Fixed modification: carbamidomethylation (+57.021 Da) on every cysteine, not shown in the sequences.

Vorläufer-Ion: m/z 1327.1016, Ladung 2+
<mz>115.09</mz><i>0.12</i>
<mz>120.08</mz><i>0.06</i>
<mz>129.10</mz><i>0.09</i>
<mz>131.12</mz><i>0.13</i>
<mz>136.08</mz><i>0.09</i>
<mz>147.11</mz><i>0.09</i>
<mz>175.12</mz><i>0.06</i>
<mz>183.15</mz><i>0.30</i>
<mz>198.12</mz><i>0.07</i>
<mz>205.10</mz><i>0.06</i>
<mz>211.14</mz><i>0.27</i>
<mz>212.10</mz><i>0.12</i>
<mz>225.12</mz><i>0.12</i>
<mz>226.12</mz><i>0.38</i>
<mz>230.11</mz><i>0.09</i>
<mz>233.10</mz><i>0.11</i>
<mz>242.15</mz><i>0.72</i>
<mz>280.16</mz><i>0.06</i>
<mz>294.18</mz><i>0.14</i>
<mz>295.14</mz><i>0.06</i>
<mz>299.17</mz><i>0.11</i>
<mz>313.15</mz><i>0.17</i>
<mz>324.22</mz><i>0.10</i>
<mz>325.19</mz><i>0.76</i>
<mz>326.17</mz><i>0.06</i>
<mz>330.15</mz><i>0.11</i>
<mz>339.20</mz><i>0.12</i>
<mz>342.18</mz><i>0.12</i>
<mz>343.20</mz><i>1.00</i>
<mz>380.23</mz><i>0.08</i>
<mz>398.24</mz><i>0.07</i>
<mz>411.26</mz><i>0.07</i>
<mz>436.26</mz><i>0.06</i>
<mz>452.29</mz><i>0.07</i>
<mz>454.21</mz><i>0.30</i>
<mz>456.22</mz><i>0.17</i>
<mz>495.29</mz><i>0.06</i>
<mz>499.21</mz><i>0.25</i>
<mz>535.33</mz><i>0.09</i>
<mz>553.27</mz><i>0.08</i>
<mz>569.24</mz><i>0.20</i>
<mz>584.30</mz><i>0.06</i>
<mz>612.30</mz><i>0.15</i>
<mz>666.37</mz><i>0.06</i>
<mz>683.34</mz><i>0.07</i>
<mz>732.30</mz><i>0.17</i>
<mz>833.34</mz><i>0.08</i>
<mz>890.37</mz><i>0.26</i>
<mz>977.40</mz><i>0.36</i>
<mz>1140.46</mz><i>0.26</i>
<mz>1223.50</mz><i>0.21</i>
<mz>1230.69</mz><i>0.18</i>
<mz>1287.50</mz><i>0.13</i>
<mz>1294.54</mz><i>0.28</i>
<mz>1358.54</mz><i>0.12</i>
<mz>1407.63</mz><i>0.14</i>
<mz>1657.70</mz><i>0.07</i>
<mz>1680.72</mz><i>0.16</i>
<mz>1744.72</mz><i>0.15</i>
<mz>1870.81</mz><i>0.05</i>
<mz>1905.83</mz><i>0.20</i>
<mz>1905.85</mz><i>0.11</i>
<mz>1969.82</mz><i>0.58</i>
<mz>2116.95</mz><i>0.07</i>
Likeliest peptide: LQTMPLPQSGEIAM[Oxidation]YSGTYDCFK [near certain, 99%]
Mods: oxidation on M14; Molecular formula: C116H177N27O38S3; Matched intensity: 84%; Bonds covered: 16 of 22; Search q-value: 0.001; From protein: Congested-like trachea protein (LOC118271755, A0A2H1WCY2); Organism: Spodoptera frugiperda; Observed mass: 2652.189 Da; Order taken from the database: L1-Q2, M4-L6, P7-Q8, G10-I12
Matched peaks: [(147.11, "y1"), (294.18, "y2"), (454.21, "y3"), (569.24, "y4"), (732.30, "y5"), (833.34, "y6"), (890.37, "y7"), (977.40, "y8"), (1140.46, "y9"), (1287.50, "y10"), (1358.54, "y11"), (1657.70, "y14"), (1744.72, "y15"), (1969.82, "y17"), (242.15, "b2"), (343.20, "b3"), (129.10, "y1-H2O"), (1223.50, "y10-CH4SO"), (1294.54, "y11-CH4SO"), (1680.72, "y15-CH4SO"), (1905.83, "y17-CH4SO"), (225.12, "b2-NH3"), (325.19, "b3-H2O"), (326.17, "b3-NH3"), (456.22, "b4-H2O"), (666.37, "b6-H2O"), (183.15, "internal PL-CO"), (198.12, "internal PQ-CO"), (205.10, "internal TM-CO"), (211.14, "internal PL"), (212.10, "internal QT-H2O"), (226.12, "internal PQ"), (230.11, "internal QT"), (233.10, "internal TM"), (295.14, "internal PQS-H2O"), (313.15, "internal PQS"), (330.15, "internal TMP"), (339.20, "internal LPQ"), (342.18, "internal MPL"), (436.26, "internal PLPQ"), (499.21, "internal PQSGE"), (612.30, "internal PQSGEI"), (120.08, "immonium F"), (136.08, "immonium Y")]

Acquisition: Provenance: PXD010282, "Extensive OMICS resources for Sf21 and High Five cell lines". The study's record names Spodoptera frugiperda and Trichoplusia ni. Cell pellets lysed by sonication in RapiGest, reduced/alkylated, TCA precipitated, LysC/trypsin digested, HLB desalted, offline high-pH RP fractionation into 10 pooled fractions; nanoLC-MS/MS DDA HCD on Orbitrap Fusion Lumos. Sample details: strain: Sf21; material: cells; extract: tryptic peptides, high pH reversed-phase prefractionated; method: MaxQuant Andromeda peak list, HCD FTMS. Protein cleavage by trypsin. Note that fragments of known charge are reported as if singly charged.